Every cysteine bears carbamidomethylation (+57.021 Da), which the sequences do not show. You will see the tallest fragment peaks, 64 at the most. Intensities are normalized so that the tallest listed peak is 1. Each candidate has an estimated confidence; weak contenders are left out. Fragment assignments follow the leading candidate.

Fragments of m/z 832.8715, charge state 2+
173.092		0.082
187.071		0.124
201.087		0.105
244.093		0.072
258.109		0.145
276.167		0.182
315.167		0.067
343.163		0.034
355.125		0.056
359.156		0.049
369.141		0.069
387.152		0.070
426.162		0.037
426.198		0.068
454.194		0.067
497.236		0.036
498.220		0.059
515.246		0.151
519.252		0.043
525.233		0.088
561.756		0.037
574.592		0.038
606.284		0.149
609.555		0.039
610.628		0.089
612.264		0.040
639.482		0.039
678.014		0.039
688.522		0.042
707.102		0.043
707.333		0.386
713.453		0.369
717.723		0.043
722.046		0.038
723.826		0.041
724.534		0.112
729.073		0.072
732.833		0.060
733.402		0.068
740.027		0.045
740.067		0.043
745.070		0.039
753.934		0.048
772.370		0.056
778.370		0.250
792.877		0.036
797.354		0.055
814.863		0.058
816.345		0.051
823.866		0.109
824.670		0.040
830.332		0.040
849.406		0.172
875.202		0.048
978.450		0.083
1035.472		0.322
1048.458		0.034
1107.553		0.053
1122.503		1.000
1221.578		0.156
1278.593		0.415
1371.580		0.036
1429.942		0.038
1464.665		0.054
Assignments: 276.167 y2, 519.252 y4, 606.284 y5, 707.333 y6, 778.370 y7, 849.406 y8, 978.450 y9, 1035.472 y10, 1122.503 y11, 561.756 y11^2, 1221.578 y12, 1278.593 y13, 1464.665 y15, 732.833 y15^2, 797.354 y16^2, 201.087 b2, 258.109 b3, 387.152 b4, 816.345 b9, 723.826 y15-H2O^2, 369.141 b4-H2O, 426.162 b5-H2O, 525.233 b6-H2O, 612.264 b7-H2O, 1371.580 b15-H2O, 173.092 a2, 359.156 a4, 823.866 prec-H2O^2, 187.071 int EG, 244.093 int QD, 343.163 int GEGV
Top candidate: AEGEGVSGEAATSQDTR, high, 99%
Modified residues: none
Chemical formula: C64H105N21O31
Error: -0.1 ppm
Share of listed intensity explained: 68%
From protein: Serine/threonine-protein phosphatase T (TGME49_312200, A0A125YH76)
Protein positions: 2-18
Taxon: Toxoplasma gondii

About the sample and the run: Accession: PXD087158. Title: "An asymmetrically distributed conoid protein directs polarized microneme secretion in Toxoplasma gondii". Biological source: Toxoplasma gondii ME49. Proximity-labelling proteomics in Toxoplasma gondii to map protein neighbourhoods of the inner conoid. CF5-TurboID samples were compared with cytosolic TurboID controls, and N- and C-terminal ICAT TurboID fusions were compared with matching controls, with two to three biological replicates each. The protease here was trypsin.